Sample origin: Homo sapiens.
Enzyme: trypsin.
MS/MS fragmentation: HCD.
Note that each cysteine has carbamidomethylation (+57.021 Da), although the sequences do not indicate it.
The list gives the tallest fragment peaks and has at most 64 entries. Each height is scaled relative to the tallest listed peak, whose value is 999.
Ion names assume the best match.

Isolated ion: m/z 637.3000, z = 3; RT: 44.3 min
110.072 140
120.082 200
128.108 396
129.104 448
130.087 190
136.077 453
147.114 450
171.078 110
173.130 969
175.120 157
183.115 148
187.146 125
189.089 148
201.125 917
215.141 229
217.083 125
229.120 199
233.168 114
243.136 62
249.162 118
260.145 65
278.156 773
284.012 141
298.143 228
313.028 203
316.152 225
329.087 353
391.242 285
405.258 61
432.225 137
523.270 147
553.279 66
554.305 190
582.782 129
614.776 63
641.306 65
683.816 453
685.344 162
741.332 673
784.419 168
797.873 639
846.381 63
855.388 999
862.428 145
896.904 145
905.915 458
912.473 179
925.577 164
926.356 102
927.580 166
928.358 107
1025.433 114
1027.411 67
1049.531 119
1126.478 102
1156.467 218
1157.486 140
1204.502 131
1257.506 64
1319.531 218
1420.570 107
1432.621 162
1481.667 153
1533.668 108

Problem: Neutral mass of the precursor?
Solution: Evaluating 3 × (m/z − 1.00728) gives 1908.878 Da.

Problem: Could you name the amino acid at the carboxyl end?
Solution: Lysine, written K.

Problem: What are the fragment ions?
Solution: imm. H 110.072 | y1-H2O 129.104 | y1-NH3 130.087 | imm. Y 136.077 | y1 147.114 | a2 173.130 | b2-H2O 183.115 | int TD-CO 189.089 | b2 201.125 | int TD 217.083 | int DI 229.120 | y2-H2O 260.145 | y2 278.156 | b3-H2O 298.143 | b3 316.152 | y3 391.242 | y4 554.305 | y9(2+) 582.782 | y11(2+) 683.816 | y5 685.344 | y12(2+) 741.332 | y6 784.419 | y13(2+) 797.873 | y14-H2O(2+) 846.381 | y14(2+) 855.388 | y15-H2O(2+) 896.904 | y15(2+) 905.915 | y7 912.473 | y8 1049.531 | b10 1126.478 | y12 1481.667

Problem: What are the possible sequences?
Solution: VTDIDSDDHQVMYIMK
Conf.: 0.99
Could also be: n/a